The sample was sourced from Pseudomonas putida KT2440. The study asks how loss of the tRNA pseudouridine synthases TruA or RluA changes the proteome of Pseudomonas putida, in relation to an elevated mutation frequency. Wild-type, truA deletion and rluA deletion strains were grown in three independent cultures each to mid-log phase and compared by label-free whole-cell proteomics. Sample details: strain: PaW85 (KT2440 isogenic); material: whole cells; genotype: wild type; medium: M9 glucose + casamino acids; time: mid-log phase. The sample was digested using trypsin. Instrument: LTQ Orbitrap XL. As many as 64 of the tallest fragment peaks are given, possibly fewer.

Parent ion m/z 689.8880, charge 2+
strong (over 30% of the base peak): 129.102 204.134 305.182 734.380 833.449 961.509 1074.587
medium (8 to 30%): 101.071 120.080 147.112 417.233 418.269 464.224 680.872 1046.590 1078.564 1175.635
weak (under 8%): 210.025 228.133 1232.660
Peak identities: 101.071 -> imm. Q, 129.102 -> y1-H2O, 147.112 -> y1, 204.134 -> y2, 228.133 -> int(VQ), 305.182 -> y3, 417.233 -> b7 2+, 418.269 -> y4, 734.380 -> b6, 833.449 -> b7, 961.509 -> b8, 1046.590 -> a9, 1074.587 -> b9, 1175.635 -> b10, 1232.660 -> b11
Candidate peptides:
  VRSEYVVQITGK (prob. 0.99)
Modifications: none
Monoisotopic mass: 1377.7616 Da
Precursor error: -0.1 ppm
Share of listed intensity explained: 90%
Bond coverage: 6 of 11
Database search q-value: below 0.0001
Protein's organism: Pseudomonas putida
Neutral mass: 1377.761 Da